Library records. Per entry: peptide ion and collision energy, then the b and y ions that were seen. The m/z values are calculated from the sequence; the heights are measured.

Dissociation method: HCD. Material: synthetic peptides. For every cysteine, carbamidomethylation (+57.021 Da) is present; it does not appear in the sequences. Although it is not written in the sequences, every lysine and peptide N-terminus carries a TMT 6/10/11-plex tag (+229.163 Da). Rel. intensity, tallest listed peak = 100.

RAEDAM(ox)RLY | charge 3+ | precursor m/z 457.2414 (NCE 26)
182.0812=22 <y1>
193.6393=4 <b1++>
229.1579=2 <b2++>
293.6791=20 <b3++>
295.1652=4 <y2>
351.1926=100 <b4++>
386.7112=10 <b5++>
460.2289=11 <b6++>
598.3018=10 <y4>
669.3389=26 <y5>
784.3658=5 <y6>

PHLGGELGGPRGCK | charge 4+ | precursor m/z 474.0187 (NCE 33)
232.6446=41 <b2++>
289.1866=11 <b3++>
317.6974=14 <b4++>
327.2230=1 <b1>
346.2081=10 <b5++>
376.2757=3 <y1>
410.7294=24 <b6++>
423.7445=3 <y5++>
452.2552=7 <y6++>
464.2819=85 <b2>
467.2714=4 <b7++>
477.2643=2 <y12+++>
480.7660=61 <y7++>
495.7821=2 <b8++>
524.2928=1 <b9++>
536.3064=1 <y2>
537.3080=32 <y8++>
577.3660=2 <b3>
593.3278=5 <y3>
601.8293=7 <y9++>
630.3400=29 <y10++>
634.3874=1 <b4>
658.8508=100 <y11++>
691.4089=2 <b5>
715.3928=11 <y12++>
820.4515=3 <b6>

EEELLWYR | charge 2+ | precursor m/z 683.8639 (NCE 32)
175.1190=82 <y1>
338.1823=12 <y2>
359.2128=24 <b1>
488.2554=20 <b2>
524.2616=12 <y3>
617.2980=47 <b3>
637.3456=9 <y4>
730.3821=66 <b4>
750.4297=26 <y5>
843.4661=100 <b5>
879.4723=15 <y6>
1008.5149=20 <y7>
1029.5454=28 <b6>
1192.6088=14 <b7>

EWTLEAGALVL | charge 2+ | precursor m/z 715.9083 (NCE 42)
132.1019=5 <y1>
231.1703=20 <y2>
359.2128=31 <b1>
545.2921=29 <b2>
646.3398=88 <b3>
759.4238=97 <b4>
888.4664=99 <b5>
959.5035=30 <b6>
1016.5250=100 <b7>
1087.5621=42 <b8>
1200.6462=5 <b9>

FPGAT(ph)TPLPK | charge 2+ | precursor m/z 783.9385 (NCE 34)
376.2757=7 <y1>
377.2386=90 <b1>
473.3285=100 <y2>
531.3129=6 <b3>
586.4125=5 <y3>
595.8228=9 <y9++>
602.3500=13 <b4>
683.4653=49 <y4>
1094.5485=2 <b8>
1190.6383=5 <y9>

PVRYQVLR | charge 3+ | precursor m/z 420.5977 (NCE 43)
175.1190=100 <y1>
288.2030=17 <y2>
291.6999=18 <b3++>
327.2230=4 <b1>
373.2315=6 <b4++>
387.2714=20 <y3>
417.7509=3 <y6++>
426.2914=23 <b2>
437.2608=25 <b5++>
467.2851=4 <y7++>
486.7950=3 <b6++>
515.3300=14 <y4>
678.3933=16 <y5>
873.5144=2 <b5>